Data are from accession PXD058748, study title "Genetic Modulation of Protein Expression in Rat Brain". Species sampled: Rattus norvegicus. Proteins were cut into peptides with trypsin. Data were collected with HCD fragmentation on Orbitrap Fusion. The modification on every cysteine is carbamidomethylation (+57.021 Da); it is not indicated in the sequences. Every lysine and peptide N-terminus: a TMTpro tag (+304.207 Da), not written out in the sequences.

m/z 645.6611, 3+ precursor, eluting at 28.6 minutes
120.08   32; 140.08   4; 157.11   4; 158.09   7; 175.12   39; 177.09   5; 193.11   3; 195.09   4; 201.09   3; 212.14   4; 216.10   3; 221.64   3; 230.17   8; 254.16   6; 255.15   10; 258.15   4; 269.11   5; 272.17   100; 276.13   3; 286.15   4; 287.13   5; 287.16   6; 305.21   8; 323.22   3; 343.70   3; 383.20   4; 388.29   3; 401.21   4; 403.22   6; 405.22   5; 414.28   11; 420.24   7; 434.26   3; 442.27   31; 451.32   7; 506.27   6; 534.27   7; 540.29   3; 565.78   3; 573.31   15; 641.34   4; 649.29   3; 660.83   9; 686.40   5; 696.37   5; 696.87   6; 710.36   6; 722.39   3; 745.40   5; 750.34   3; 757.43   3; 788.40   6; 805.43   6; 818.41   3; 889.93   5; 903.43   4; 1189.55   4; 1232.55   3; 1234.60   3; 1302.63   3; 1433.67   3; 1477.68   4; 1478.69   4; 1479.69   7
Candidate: HMLAEEDFTREPR, confident
Elemental formula: C77[13C]7H132N22[15N]2O26S; Theoretical neutral mass: 1933.9641 Da; Backbone bonds with an ion: 8 of 12; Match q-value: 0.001
Matched peaks:
  120.08 Imm-F
  157.11 y(1)-H2O
  158.09 y(1)-NH3
  175.12 y(1)
  201.09 internal AE
  221.64 b(1)(2+)
  254.16 y(2)-H2O
  255.15 y(2)-NH3
  272.17 y(2)
  287.16 b(2)(2+)
  305.21 cleaved tag
  343.70 b(3)(2+)
  383.20 y(3)-H2O
  401.21 y(3)
  403.22 y(6)(2+)
  405.22 internal FTR
  414.28 a(1)
  442.27 b(1)
  534.27 internal FTRE
  540.29 y(4)-NH3
  565.78 b(7)(2+)
  573.31 b(2)
  641.34 y(5)-NH3
  686.40 b(3)
  757.43 b(4)
  788.40 y(6)-NH3
  805.43 y(6)
  903.43 y(7)-NH3
  1232.55 y(10)-NH3